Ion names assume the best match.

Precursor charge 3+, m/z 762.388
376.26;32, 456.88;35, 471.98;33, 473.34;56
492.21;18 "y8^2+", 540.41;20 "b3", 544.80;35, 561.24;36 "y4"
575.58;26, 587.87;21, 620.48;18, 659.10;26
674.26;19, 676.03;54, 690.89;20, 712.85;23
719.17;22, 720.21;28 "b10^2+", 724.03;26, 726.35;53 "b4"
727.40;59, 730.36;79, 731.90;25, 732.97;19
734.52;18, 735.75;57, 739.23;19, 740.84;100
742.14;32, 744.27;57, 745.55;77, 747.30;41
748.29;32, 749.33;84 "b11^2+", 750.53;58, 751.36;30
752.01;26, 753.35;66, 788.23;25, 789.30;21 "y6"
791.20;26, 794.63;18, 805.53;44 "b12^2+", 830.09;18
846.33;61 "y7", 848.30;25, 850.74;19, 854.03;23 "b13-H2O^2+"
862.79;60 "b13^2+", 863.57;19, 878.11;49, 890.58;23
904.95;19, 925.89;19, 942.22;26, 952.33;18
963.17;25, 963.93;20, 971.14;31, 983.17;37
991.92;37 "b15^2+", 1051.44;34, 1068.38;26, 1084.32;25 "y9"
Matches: {"[+229.1629]-NPVWYQALTHGLN[+0.9840]EEQR": "very high, 98%"}
Modifications: a TMT 6/10/11-plex tag on the N-terminus and deamidation on N13; Intensity explained: 23%; Bond coverage: 9 of 16; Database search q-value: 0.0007; From protein: Importin-7 (IPO7, O95373); Taxon: Homo sapiens; Observed mass: 2284.142 Da; Order not fixed by the main ion series: N1-V3, Y5-L8, Q16-R17

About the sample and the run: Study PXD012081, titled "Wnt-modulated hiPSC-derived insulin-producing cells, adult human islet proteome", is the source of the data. Source species: Homo sapiens. Recorded for this sample: run type: fraction series; material: hiPSC-derived pancreatic endocrine cells and adult pancreatic islets (mixed in TMT pool); extract: basic pH reversed-phase peptide fraction. Digest: trypsin. MS instrument: Orbitrap Fusion | fragmentation: CID. Fragment m/z values are accurate only to about 0.5.